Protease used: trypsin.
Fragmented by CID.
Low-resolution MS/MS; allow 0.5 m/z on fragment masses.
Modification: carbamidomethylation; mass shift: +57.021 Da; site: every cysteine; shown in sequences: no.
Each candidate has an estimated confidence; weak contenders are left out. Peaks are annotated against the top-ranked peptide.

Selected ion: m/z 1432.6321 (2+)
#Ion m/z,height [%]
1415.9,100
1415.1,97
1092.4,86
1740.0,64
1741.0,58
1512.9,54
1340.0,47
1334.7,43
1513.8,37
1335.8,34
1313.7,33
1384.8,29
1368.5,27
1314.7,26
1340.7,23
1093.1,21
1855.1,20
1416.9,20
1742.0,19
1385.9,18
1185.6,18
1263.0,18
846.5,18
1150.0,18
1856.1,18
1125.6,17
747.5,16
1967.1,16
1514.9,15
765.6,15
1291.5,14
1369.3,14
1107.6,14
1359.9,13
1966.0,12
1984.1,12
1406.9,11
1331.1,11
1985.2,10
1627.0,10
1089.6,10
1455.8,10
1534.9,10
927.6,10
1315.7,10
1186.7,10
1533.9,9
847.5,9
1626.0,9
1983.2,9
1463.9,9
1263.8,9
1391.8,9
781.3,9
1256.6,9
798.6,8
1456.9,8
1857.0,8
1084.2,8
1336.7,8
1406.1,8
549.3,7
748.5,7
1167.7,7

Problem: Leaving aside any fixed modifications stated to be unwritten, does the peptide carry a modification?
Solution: No reportable modification.

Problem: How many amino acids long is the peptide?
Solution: Length: 27 residues.

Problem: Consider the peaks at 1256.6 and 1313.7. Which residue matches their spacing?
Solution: The peaks are 57.1 apart, matching glycine (G) with residue mass 57.0.

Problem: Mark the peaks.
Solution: 549.3 [b6-H2O] | 765.6 [b8-H2O] | 798.6 [y6] | 927.6 [y7] | 1092.4 [y20(2+)] | 1107.6 [b11-H2O] | 1125.6 [b11] | 1150.0 [y21(2+)] | 1167.7 [y9-H2O] | 1185.6 [y9] | 1186.7 [y9 M+1] | 1256.6 [y10] | 1291.5 [y24(2+)] | 1313.7 [y11] | 1314.7 [y11 M+1] | 1334.7 [b13-H2O] | 1335.8 [b13-H2O M+1] | 1340.0 [y25(2+)] | 1368.5 [y26(2+)] | 1384.8 [y12] | 1385.9 [y12 M+1] | 1391.8 [b14-H2O] | 1455.8 [y13] | 1456.9 [y13 M+1] | 1512.9 [y14] | 1513.8 [y14 M+1] | 1533.9 [b16-H2O] | 1534.9 [b16-NH3] | 1626.0 [y15] | 1627.0 [y15 M+1] | 1740.0 [y16] | 1741.0 [y16 M+1] | 1855.1 [y17] | 1856.1 [y17 M+1] | 1966.0 [y18-NH3] | 1967.1 [y18-NH3 M+1] | 1983.2 [y18] | 1984.1 [y18 M+1]

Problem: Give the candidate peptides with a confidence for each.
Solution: EGPGPEDTVQDNLGAAGAEEEQEEHQK [99%]

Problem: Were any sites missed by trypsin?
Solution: No missed cleavages.

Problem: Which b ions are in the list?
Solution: b11.

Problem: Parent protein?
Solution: Lymphocyte-specific protein 1 (LSP1, P33241), residues 143 to 169.

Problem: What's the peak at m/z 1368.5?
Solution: m/z 1368.5 is labelled y26(2+), which refers to the last 26 residues (GPGPEDTVQDNLGAAGAEEEQEEHQK), charge 2+.